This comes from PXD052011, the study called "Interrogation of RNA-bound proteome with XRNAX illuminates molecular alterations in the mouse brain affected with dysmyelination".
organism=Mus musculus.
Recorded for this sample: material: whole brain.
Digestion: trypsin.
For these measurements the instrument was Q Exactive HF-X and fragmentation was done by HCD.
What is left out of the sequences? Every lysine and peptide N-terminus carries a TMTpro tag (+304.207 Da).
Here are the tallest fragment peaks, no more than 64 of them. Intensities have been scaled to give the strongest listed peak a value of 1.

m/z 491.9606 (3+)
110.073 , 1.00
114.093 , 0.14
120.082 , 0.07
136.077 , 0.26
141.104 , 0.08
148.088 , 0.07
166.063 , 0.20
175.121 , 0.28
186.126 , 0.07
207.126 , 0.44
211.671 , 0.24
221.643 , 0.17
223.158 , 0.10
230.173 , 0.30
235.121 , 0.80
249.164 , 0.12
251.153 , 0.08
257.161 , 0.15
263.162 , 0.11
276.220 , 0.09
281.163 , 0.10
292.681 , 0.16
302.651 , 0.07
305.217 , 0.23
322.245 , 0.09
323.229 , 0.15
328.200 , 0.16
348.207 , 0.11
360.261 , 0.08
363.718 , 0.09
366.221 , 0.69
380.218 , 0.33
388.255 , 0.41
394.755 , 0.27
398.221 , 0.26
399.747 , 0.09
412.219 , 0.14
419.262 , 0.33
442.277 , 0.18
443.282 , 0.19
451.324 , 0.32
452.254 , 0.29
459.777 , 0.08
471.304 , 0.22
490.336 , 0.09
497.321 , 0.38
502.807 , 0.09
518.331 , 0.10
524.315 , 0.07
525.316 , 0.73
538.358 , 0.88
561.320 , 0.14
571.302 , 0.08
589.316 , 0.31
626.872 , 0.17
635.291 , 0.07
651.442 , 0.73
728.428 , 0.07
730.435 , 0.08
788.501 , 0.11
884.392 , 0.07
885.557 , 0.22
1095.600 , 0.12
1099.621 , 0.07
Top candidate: M[+15.9949]HPHLSK
Certainty: 0.99
Competing matches: none in contention
Modifications: oxidation on M1
Formula: C53[13C]14H110N14[15N]4O16S
Mass error: +12.2 ppm
Intensity explained: 41%
Cleavages seen: 6 of 6
Protein: RNA-binding protein with serine-rich domain 1 (Rnps1, Q99M28)
Location: 197-203
Taxon: Mus musculus
Measured neutral mass: 1472.860 Da
Residues the ladder does not order: none
Explained peaks:
110.07 immonium H
538.36 y2
525.32 b2-CH4SO
651.44 y3
451.32 y1
589.32 b2
452.25 b1
394.76 y4++
305.22 whole tag
885.56 y5
443.28 y5++
561.32 a2
412.22 b4++
788.50 y4
348.21 internal PHL
502.81 y6-H2O++
571.30 b2-H2O